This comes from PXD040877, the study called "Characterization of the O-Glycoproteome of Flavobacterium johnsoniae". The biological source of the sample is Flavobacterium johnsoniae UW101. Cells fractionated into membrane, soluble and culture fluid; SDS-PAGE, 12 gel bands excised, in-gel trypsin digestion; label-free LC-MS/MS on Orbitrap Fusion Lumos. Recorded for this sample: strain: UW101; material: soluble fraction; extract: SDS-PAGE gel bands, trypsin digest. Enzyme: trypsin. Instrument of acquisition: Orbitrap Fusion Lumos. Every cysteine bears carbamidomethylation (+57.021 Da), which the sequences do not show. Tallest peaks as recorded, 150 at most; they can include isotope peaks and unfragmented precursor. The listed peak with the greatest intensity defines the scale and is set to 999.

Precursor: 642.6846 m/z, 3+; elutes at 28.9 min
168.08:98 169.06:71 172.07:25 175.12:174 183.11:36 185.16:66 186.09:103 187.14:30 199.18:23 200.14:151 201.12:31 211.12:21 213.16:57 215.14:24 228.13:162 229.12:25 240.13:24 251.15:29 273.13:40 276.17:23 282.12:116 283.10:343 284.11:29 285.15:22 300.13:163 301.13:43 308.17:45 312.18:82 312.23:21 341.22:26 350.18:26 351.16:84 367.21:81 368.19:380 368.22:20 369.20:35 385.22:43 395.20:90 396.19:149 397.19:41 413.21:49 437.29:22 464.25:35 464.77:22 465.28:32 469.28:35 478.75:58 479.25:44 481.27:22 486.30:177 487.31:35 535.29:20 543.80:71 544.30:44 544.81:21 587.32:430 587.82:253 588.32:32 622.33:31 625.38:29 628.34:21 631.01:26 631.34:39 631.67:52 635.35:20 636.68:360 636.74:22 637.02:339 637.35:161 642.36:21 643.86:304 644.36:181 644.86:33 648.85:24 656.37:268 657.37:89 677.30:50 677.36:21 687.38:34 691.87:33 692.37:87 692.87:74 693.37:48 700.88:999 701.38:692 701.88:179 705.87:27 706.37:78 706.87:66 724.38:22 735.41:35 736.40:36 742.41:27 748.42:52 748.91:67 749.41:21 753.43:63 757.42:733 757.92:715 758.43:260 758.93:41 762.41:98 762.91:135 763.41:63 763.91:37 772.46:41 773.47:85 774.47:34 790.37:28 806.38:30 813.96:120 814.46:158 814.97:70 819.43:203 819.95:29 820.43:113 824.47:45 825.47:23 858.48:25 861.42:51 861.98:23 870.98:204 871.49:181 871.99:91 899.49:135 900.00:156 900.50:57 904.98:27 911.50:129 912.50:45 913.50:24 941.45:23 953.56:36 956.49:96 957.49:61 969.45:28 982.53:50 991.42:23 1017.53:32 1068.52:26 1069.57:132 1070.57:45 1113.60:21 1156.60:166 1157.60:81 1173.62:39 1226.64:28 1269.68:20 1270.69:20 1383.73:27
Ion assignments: y1 (175.12), y2 (276.17), y4 (486.30), y8(2+) (464.77), y10(2+) (543.80), y11 (1173.62), y11(2+) (587.32), y13(2+) (700.88), y14(2+) (757.42), y15(2+) (813.96), y16(2+) (870.98), y17(2+) (899.49), b2 (186.09), b3 (300.13), b4 (413.21), b12 (1156.60), y4-NH3 (469.28), y5-NH3 (625.38), y7-NH3 (824.47), y8-NH3 (911.50), y9-NH3 (982.53), y10-NH3 (1069.57), y10-NH3(2+) (535.29), y12-NH3 (1269.68), y13-NH3 (1383.73), y13-H2O(2+) (691.87), y13-NH3(2+) (692.37), y14-H2O(2+) (748.42), y14-NH3(2+) (748.91), y16-H2O(2+) (861.98), b2-H2O (168.08), b2-NH3 (169.06), b3-H2O (282.12), b3-NH3 (283.10), b4-H2O (395.20), b4-NH3 (396.19), b6-H2O (622.33), b7-H2O (735.41), b7-NH3 (736.40), a4 (385.22), parent-H2O(3+) (636.68), int GN (172.07), int IS-H2O (183.11), int LT-CO (187.14), int NI-CO (200.14), int IS (201.12), int LT (215.14), int NI (228.13), int GNI (285.15), int NII (341.22), b3-NH3 isotope (284.11), b3 isotope (301.13), b4-NH3 isotope (397.19), y4 isotope (487.31), y10(2+) isotope (544.30), y10(2+) 2nd isotope (544.81), y11(2+) isotope (587.82), y11(2+) 2nd isotope (588.32), parent-H2O(3+) isotope (637.02), parent-H2O(3+) 2nd isotope (637.35), y13-NH3(2+) isotope (692.87), y13-NH3(2+) 2nd isotope (693.37), y13(2+) isotope (701.38), y13(2+) 2nd isotope (701.88), y14-NH3(2+) isotope (749.41), y14(2+) isotope (757.92), y14(2+) 2nd isotope (758.43), y14(2+) 3rd isotope (758.93), y15(2+) isotope (814.46), y15(2+) 2nd isotope (814.97), y16(2+) isotope (871.49), y16(2+) 2nd isotope (871.99), y17(2+) isotope (900.00), y17(2+) 2nd isotope (900.50), y8-NH3 isotope (912.50), y8-NH3 2nd isotope (913.50), y10-NH3 isotope (1070.57), b12 isotope (1157.60), y12-NH3 isotope (1270.69)
Assignment: QGNIINISSASAQRPLTR
Certainty: 99%
Close rivals: n/a
Elemental formula: C80H140N28O27
Calculated mass: 1925.0443 Da
Precursor mass error: -6.4 ppm
Share of listed intensity explained: 71%
Source protein: Short-chain dehydrogenase/reductase SDR (Fjoh_4190, A5FC70)
Position in protein: 144-161